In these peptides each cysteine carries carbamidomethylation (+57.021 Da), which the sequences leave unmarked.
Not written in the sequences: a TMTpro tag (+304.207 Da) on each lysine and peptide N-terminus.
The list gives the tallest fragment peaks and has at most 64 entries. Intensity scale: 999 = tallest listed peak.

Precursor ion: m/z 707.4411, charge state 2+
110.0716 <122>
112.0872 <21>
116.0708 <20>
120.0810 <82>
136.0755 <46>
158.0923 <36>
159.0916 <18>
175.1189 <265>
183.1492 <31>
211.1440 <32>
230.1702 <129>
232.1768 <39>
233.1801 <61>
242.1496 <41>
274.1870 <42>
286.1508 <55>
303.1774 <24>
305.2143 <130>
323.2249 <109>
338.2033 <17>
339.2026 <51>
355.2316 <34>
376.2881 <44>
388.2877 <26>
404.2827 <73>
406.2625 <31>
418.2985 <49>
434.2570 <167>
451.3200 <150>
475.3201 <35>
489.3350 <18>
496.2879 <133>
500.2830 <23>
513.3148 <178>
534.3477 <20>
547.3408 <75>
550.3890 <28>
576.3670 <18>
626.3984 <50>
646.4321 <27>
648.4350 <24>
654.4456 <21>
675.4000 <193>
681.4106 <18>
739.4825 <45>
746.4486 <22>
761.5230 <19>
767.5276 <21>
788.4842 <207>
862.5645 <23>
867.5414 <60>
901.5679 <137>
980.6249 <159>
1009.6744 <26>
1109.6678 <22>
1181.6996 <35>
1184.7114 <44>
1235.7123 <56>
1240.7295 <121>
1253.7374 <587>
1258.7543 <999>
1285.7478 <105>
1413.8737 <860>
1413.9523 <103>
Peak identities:
immonium R-NH3 112.0872
y1-NH3+ 158.0923
y1+ 175.1189
y2-NH3+ 286.1508
y2+ 303.1774
cleaved tag 305.2143
internal PLQ 339.2026
internal IQI 355.2316
a1+ 406.2625
b1+ 434.2570
y4-NH3+ 496.2879
y4+ 513.3148
b2+ 547.3408
y5+ 626.3984
b3+ 675.4000
y6+ 739.4825
b4+ 788.4842
y7+ 867.5414
b5+ 901.5679
y8+ 980.6249
precursor+ 1413.8737
Proposed sequence: EIQIIPLQR
Certainty: confident
Next best: none
Formula: C58[13C]7H113N15[15N]2O17
Monoisotopic mass: 1412.8676 Da
Intensity explained: 45%
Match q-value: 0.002
Precursor neutral mass: 1412.868 Da

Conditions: The sample was taken from Python bivittatus. Experimental condition: material: heart ventricle tissue; mixed: pooled feeding timepoints (TMT multiplex). Enzyme used for proteolysis: trypsin. Data were collected on Q Exactive HF-X. Note that fragments of known charge are reported as if singly charged.